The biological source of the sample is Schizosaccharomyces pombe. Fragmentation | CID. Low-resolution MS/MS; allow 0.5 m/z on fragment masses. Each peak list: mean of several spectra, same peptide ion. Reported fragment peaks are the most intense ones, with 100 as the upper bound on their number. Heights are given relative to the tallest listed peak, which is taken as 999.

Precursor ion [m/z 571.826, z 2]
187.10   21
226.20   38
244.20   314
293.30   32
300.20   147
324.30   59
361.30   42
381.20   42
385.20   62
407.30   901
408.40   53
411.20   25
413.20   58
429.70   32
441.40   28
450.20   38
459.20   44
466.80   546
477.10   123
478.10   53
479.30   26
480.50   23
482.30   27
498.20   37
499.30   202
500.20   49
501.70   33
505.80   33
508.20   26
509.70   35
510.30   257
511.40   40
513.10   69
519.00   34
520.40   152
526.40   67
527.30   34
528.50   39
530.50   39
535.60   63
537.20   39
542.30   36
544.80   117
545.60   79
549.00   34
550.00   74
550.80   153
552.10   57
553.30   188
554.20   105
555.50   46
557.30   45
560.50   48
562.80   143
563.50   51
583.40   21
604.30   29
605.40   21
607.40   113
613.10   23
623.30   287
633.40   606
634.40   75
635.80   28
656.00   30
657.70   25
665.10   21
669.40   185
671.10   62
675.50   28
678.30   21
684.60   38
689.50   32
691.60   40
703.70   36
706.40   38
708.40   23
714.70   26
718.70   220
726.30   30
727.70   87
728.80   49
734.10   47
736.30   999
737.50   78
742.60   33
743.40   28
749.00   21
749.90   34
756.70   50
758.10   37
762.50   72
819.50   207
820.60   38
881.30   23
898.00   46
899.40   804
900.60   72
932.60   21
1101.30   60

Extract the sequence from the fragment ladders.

With a charge of 2+, the precursor at m/z 571.826 amounts to 1141.637 Da as a neutral molecule.

y-ion series, C-terminus onward, starting at 19.018 (water plus a proton):
y2 244.20: +225.18 = maybe K/Q + P; order not shown
y3 407.30: +163.10 = Y
y4 520.40: +113.10 = L/I
y5 633.40: +113.00 = L/I
y6 762.50: +129.10 = E
y7 819.50: +57.00 = G
y8 932.60: +113.10 = L/I
MH+ - last y ion: 210.04 = maybe L/I + P; order not shown

Here is the b series, read from the N-terminus and starting from a proton (1.007):
b? 324.30: +323.29 = maybe H + W; order not shown
b? 381.20: +56.90 = G
b? 510.30: +129.10 = E
b? 623.30: +113.00 = L/I
b? 736.30: +113.00 = L/I
b? 899.40: +163.10 = Y
Step from the last b ion to MH+ less water: 225.23 = maybe K/Q + P; order not shown

From these steps alone: [gap 210.04]LGELLY[gap 225.18]. Read L as L or I.

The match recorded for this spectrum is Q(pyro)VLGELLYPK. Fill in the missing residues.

210.04 Da is Q(pyro)V, whose residues add up to 210.100.
225.18 Da is PK, whose residues add up to 225.148.
Total: 1141.638 Da calculated, 1141.637 Da from the precursor.

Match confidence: high
Assignments: y2-H2O = 226.20 | y2 = 244.20 | b3 = 324.30 | b4 = 381.20 | y3 = 407.30 | y3 iso1 = 408.40 | y8++ = 466.80 | b5 = 510.30 | b5 iso1 = 511.40 | y4 = 520.40 | prec-H2O++ = 562.80 | b6 = 623.30 | y5 = 633.40 | y5 iso1 = 634.40 | b7 = 736.30 | y6 = 762.50 | y7 = 819.50 | y7 iso1 = 820.60 | b8 = 899.40 | b8 iso1 = 900.60 | y8 = 932.60